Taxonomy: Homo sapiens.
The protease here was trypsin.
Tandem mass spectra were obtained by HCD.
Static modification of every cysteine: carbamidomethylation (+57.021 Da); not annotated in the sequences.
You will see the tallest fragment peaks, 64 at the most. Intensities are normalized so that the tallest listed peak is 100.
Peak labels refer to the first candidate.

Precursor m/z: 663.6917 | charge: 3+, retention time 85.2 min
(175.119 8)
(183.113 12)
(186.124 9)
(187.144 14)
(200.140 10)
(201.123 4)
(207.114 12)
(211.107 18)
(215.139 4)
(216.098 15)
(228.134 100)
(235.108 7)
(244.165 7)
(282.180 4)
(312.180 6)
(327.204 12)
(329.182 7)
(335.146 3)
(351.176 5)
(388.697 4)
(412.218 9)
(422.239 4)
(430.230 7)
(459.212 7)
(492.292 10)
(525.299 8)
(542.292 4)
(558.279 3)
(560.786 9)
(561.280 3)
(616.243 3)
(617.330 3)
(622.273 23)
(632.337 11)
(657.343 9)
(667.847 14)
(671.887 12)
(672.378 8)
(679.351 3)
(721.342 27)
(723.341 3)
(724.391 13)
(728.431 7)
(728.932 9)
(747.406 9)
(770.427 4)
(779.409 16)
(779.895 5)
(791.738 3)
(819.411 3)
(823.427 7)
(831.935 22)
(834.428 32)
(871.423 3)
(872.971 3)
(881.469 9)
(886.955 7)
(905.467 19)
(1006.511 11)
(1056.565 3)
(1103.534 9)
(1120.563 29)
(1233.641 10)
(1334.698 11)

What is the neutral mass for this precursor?
Take the m/z, subtract 1.00728, multiply what remains by 3, and you get 1988.053 Da.

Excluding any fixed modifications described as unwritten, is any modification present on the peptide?
Yes, specifically oxidation on M15.

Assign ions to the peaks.
175.119 y1, 312.180 y2, 459.212 y3, 622.273 y4, 721.342 y5, 834.428 y6, 905.467 y7, 1006.511 y8, 1120.563 y9, 560.786 y9++, 1233.641 y10, 617.330 y10++, 1334.698 y11, 667.847 y11++, 724.391 y12++, 831.935 y14++, 881.469 y15++, 228.134 b2, 327.204 b3, 542.292 b5, 558.279 y4-CH4SO, 657.343 y5-CH4SO, 770.427 y6-CH4SO, 1056.565 y9-CH4SO, 1103.534 y9-NH3, 779.409 y13-H2O++, 779.895 y13-NH3++, 823.427 y14-NH3++, 211.107 b2-NH3, 200.140 a2, 187.144 internal LT-CO, 215.139 internal LT, 216.098 internal SQ, 329.182 internal SQL, 430.230 internal SQLT

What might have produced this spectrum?
LNVSQLTINTAIVYM(+15.99)HR
How sure: confident, 99%
Not ruled out: none

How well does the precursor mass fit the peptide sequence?
The deviation from the calculated m/z of 663.6911 is +1.0 ppm.

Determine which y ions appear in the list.
y1, y2, y3, y4, y5, y6, y7, y8, y9, y10, y11, y12, y14 and y15.

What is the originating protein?
Cyclin-T1 (CCNT1, O60563), residues 52 to 68; the same sequence is also encoded elsewhere (other genes: 1).

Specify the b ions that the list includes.
b2, b3 and b5.